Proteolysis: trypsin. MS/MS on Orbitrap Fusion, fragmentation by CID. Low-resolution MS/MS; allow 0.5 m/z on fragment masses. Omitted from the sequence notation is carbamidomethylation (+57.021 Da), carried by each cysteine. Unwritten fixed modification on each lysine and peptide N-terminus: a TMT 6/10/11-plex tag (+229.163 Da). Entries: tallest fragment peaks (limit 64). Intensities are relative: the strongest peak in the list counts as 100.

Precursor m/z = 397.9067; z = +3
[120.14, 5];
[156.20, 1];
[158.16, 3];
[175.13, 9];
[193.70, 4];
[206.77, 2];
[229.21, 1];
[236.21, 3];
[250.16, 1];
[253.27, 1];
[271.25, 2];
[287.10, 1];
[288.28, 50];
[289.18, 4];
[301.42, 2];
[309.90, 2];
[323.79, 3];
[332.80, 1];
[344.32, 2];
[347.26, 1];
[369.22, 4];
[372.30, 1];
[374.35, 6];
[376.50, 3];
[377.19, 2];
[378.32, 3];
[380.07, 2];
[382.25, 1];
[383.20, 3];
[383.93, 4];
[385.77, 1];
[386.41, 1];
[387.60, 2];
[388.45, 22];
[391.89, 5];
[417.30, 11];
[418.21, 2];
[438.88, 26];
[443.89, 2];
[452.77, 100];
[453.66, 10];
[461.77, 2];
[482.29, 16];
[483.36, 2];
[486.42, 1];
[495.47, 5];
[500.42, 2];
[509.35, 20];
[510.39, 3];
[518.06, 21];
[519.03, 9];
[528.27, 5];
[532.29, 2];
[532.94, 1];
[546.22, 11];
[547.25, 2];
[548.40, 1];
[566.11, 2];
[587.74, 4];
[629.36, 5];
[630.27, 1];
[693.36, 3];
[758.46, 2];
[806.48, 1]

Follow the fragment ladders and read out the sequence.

Taking the precursor at m/z 397.9067 with its charge of 3+, we get a neutral mass of 1190.698 Da.

y fragments, read from the C-terminus, starting with one water and one proton (19.018):
y1 175.13: +156.11 = R
y2 288.28: +113.15 = L/I
y3 417.30: +129.02 = E
y4 546.22: +128.92 = E
y5 693.36: +147.14 = F
Remainder from the last y ion to MH+: 498.35 = perhaps L/I + R, after taking off the terminal +229.16 (order unknown)

Result: [498.35]FEELR, incomplete where a mass is shown. Any L could be I.

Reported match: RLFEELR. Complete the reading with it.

(+229.16)-RL weighs 498.348, for the gap of 498.35.
The whole peptide comes to 1190.697 Da, against 1190.698 measured.

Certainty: 99%
Marked peaks: 452.77 = b5^2; 288.28 = y2; 388.45 = b4^2; 509.35 = b6^2; 482.29 = b2-NH3; 546.22 = y4; 417.30 = y3; 175.13 = y1; 120.14 = imm F; 629.36 = b3-NH3; 528.27 = y4-H2O; 193.70 = b1^2; 693.36 = y5; 323.79 = b3^2; 158.16 = y1-NH3; 483.36 = b2-NH3 13C; 547.25 = y4 13C; 271.25 = y2-NH3; 418.21 = y3 13C; 630.27 = b3-NH3 13C